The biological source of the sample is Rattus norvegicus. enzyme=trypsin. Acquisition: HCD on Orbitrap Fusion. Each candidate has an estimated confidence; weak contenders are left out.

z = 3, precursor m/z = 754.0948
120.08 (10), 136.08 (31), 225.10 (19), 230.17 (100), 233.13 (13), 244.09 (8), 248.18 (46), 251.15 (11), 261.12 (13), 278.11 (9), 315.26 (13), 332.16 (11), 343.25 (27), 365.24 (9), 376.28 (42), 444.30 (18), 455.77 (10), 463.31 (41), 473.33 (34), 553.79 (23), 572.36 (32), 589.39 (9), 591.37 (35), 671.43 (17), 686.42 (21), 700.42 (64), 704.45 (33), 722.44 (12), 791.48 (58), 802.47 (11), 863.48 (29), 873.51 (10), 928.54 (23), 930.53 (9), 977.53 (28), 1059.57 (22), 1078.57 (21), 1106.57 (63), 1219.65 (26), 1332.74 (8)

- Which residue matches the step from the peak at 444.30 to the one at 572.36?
  Gap 128.06: glutamine (Q), residue mass 128.06.

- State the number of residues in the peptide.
  Its length is 15 residues.

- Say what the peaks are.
  376.28 y1 +K[TMT6plex], 463.31 y2 +S, 591.37 y3 +Q, 704.45 y4 +L, 791.48 y5 +S, 928.54 y6 +H, 343.25 b1 +[TMT6plex]-L, 444.30 b2 +T, 572.36 b3 +Q, 700.42 b4 +Q, 863.48 b5 +Y, 977.53 b6 +N, 1106.57 b7 +E, 1219.65 b8 +L, 1332.74 b9 +L, 455.77 y6-H2O++, 315.26 a1, 1078.57 a7, 225.10 internal-HS, 244.09 internal-NE, 251.15 internal-LH, 278.11 internal-YN, 136.08 immonium Y, 230.17 whole tag

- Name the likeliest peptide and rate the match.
  [TMT6plex]-LTQQYNELLHSLQSK[TMT6plex]
Match probability: 99%